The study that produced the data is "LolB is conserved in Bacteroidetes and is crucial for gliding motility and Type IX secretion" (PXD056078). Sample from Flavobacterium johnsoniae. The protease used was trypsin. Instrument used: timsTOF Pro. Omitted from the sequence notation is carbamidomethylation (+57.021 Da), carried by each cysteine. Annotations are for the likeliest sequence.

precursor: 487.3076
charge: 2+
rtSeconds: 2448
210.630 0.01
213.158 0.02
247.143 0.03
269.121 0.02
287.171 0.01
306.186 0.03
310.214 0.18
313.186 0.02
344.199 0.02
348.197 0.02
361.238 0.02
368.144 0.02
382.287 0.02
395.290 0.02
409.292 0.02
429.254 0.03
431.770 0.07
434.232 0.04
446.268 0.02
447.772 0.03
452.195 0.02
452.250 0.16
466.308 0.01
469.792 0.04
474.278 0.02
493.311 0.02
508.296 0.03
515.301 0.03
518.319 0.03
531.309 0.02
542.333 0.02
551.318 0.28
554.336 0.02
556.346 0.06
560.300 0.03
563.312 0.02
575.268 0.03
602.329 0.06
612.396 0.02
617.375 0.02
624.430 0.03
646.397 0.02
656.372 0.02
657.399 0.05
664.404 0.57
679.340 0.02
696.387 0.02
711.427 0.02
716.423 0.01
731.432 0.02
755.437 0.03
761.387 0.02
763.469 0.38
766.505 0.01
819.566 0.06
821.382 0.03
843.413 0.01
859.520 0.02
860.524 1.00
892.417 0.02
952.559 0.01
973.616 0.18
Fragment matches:
y4	452.250
y5	551.318
y6	664.404
y7	763.469
y8	860.524
b3	310.214
y3-18	287.171
y6-18	646.397
internal VI	213.158
internal VF	247.143
internal PVIVF	556.346
internal PVIVFT	657.399
Assignment: LPVIVFTGK, 99%
Theoretical neutral mass: 972.6008 Da
Backbone bonds with an ion: 5 of 8
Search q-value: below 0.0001
Neutral mass: 972.601 Da
Order not fixed by the main ion series: F6-K9